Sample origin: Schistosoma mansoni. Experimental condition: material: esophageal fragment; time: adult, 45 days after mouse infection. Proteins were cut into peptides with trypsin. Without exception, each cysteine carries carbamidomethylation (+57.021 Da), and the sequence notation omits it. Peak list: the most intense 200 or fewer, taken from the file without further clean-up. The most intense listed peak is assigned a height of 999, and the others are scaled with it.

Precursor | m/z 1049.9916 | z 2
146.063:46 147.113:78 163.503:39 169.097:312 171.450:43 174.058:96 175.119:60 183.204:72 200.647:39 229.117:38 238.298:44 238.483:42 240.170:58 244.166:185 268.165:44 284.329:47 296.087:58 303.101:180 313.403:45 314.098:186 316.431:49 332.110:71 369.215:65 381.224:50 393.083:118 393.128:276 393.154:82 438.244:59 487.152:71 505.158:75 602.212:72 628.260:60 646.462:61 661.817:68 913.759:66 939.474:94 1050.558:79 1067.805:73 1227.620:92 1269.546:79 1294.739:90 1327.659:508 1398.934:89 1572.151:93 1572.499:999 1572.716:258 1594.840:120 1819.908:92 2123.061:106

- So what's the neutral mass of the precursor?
  2097.969 Da, where the mass equals 2 times (m/z − 1.00728).

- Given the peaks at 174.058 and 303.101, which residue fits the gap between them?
  The separation is 129.043, consistent with glutamate (E) at residue mass 129.043.

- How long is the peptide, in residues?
  19 residues.

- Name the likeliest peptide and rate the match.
  (ac)-MESDPAVTSTVCEGVLHPK (almost certain, 99%)

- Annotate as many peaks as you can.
  146.063 a1
147.113 y1
174.058 b1
244.166 y2
268.165 int(PAV)
303.101 b2
314.098 int(ESD-H2O)
332.110 int(ESD)
369.215 int(PAVT)
381.224 y3
487.152 b4-H2O
505.158 b4
602.212 b5
939.474 y8
1327.659 y12
1594.840 y15

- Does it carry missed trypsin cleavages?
  Missed sites: 0.

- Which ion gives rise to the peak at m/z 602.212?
  The peak at m/z 602.212 comes from b5, that is, the first 5 residues (MESDP), charge 1+.

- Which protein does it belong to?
  Rho GTPase-activating protein 68F (A0A5K4F9V7), residues 1 to 19; number of other genes with the same peptide: 1.